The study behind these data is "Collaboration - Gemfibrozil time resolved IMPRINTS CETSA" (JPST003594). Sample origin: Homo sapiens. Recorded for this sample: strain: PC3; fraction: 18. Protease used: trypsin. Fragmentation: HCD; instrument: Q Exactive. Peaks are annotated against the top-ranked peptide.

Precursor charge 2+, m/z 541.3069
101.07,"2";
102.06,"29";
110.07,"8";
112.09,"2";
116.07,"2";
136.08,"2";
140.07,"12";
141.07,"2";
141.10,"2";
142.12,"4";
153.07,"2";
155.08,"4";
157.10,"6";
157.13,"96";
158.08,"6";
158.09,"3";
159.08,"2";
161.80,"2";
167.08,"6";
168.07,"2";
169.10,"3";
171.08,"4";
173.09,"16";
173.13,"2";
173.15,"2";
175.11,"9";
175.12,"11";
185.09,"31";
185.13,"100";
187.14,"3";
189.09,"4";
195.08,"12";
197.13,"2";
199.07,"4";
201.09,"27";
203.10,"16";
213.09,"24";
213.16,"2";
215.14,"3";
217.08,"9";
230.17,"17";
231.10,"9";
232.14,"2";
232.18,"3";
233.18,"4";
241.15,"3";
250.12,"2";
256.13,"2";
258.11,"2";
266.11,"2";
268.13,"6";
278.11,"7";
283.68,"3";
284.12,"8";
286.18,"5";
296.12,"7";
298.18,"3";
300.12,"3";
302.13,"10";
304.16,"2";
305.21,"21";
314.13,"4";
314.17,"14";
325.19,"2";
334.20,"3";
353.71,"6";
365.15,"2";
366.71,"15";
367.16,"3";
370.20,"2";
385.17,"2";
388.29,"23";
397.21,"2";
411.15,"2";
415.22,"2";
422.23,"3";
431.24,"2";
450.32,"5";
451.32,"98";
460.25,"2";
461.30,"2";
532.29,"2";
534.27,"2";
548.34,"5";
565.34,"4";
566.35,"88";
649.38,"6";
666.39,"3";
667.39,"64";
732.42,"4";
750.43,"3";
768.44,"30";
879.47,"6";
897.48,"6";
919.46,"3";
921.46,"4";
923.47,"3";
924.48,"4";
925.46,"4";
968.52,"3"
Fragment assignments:
y1: 451.32
y2: 566.35
y3: 667.39
y4: 768.44
y5: 897.48
y6: 968.52
b2: 185.13
b3: 314.17
b4: 415.22
y2-H2O: 548.34
y3-H2O: 649.38
y4-H2O: 750.43
y5-H2O: 879.47
b4-H2O: 397.21
a2: 157.13
a3: 286.18
AE-CO internal: 173.09
TT-CO internal: 175.11
TT-H2O internal: 185.09
TD-CO internal: 189.09
TD-H2O internal: 199.07
AE internal: 201.09
TT internal: 203.10
ET-H2O internal: 213.09
TD internal: 217.08
ET internal: 231.10
AET-H2O internal: 284.12
AET internal: 302.13
immonium E: 102.06
intact tag: 305.21
Proposed sequence: LAETTDK[+304.2071], 99%
Modifications: a TMTpro tag on K7 | Molecular formula: C40[13C]7H81N9[15N]2O17 | Theoretical neutral mass: 1080.5987 Da | Mass error: +0.5 ppm | Cleavages seen: 6 of 6 | Protein match: Tyrosine-protein phosphatase non-receptor type 11 (PTPN11, Q06124) | Protein positions: 236-242 | Species: Homo sapiens | Observed mass: 1080.599 Da